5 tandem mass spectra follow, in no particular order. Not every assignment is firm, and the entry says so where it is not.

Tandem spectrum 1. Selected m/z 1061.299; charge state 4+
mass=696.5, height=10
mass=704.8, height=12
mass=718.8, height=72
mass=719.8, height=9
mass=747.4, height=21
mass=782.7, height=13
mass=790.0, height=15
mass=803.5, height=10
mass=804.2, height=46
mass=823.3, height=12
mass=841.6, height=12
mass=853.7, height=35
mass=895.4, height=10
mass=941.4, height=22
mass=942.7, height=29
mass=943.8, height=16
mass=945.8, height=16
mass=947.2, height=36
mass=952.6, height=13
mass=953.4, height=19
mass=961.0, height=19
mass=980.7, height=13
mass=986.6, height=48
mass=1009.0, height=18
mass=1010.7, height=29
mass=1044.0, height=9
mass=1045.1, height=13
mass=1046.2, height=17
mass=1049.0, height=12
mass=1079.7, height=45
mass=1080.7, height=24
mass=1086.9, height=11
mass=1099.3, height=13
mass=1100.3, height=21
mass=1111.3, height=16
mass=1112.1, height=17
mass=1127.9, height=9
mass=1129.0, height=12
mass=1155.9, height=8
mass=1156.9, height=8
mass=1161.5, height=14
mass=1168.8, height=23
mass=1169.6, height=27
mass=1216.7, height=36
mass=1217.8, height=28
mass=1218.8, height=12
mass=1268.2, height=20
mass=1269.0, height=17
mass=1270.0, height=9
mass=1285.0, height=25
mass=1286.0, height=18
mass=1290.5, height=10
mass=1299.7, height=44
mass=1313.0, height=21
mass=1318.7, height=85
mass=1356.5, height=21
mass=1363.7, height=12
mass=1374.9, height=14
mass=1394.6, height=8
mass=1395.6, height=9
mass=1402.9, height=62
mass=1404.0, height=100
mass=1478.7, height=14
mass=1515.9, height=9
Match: no peptide assigned

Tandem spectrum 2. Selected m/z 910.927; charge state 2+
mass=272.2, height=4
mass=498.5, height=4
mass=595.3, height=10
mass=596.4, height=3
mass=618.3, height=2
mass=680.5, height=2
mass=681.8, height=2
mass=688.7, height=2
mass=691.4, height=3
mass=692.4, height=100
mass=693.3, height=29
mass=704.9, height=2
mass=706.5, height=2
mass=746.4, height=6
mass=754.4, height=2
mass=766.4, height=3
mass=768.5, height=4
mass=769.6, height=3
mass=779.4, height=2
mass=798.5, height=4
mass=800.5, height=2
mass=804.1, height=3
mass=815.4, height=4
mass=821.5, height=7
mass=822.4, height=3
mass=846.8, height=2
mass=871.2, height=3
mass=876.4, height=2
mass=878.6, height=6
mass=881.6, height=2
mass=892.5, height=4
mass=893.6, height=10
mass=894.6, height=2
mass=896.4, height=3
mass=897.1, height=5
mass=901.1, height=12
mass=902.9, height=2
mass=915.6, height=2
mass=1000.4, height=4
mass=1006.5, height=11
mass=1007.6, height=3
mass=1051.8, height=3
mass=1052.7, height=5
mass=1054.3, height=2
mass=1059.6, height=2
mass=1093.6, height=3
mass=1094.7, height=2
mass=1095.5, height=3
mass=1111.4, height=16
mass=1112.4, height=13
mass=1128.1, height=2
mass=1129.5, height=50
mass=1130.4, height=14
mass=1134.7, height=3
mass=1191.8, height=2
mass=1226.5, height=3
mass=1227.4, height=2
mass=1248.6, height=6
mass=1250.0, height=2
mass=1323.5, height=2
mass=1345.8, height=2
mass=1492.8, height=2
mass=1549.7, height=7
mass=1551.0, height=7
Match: unknown

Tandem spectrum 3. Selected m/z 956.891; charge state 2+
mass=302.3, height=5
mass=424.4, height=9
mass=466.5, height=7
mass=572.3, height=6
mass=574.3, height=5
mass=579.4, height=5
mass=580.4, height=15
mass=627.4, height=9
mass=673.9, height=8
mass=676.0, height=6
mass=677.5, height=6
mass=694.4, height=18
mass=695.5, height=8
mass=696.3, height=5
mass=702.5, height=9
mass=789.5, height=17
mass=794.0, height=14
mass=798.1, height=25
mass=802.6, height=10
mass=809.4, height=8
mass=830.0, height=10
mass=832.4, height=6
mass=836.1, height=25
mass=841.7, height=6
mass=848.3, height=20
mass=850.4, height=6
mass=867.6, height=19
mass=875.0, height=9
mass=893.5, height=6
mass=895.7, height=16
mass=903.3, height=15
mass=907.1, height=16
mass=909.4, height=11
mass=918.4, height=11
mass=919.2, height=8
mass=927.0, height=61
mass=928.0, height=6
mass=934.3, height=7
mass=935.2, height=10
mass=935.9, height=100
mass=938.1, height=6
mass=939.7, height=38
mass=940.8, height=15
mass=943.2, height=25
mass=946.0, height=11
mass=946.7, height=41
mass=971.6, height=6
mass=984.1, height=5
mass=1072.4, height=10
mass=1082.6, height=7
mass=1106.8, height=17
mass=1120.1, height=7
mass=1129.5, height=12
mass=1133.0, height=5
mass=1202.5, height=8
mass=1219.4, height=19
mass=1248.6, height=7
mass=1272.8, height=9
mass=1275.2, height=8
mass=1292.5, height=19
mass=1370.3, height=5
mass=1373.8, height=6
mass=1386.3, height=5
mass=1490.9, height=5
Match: (ac)-C(cam)DSSKWC(cam)HDNGVNYK as its M+1 isotope - 99%
Modified residues: acetylation on the N-terminus, carbamidomethylation on C1 and carbamidomethylation on C7
Explained intensity: 17%
Peak identities:
424.4,y3
580.4,y5
694.4,y6
695.5,y6+i
798.1,y13(2+)
809.4,y7
946.7,y8
1292.5,y10

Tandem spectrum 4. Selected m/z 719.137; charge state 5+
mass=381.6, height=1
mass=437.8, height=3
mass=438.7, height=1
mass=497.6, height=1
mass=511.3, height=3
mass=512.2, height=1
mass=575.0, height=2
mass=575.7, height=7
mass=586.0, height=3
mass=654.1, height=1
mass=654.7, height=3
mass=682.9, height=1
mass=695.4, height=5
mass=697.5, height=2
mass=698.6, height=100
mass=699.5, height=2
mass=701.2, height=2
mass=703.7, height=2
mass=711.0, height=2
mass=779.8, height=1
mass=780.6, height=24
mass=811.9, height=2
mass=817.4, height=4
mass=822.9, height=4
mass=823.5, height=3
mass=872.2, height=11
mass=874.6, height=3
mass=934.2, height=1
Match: unidentified

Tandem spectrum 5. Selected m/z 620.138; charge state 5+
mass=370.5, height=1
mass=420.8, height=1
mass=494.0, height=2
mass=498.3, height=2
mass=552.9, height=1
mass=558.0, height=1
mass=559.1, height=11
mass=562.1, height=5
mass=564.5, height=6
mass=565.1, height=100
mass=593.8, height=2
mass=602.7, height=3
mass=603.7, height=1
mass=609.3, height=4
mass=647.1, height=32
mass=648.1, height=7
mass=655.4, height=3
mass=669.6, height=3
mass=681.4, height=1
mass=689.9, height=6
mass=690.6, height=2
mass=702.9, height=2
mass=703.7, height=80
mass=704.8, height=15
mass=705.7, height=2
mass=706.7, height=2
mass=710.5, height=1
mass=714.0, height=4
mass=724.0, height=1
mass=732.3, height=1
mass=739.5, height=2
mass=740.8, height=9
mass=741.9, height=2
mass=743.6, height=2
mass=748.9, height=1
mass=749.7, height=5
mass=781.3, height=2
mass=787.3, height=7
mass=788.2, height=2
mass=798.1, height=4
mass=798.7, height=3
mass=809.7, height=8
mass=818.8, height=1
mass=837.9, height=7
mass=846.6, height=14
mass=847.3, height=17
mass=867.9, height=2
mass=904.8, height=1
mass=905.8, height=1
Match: not identified

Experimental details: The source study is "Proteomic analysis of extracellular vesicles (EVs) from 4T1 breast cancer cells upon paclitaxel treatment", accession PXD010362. Taxonomy: Mus musculus. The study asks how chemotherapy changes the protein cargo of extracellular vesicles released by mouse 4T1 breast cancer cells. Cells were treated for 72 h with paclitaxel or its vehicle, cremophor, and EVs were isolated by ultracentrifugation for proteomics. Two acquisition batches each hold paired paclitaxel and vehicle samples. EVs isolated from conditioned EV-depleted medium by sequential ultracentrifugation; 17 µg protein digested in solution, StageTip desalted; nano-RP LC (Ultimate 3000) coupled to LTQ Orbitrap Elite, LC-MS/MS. The mass spectrometer used for acquisition was LTQ Orbitrap Elite. Fragment tolerance: 0.5 m/z.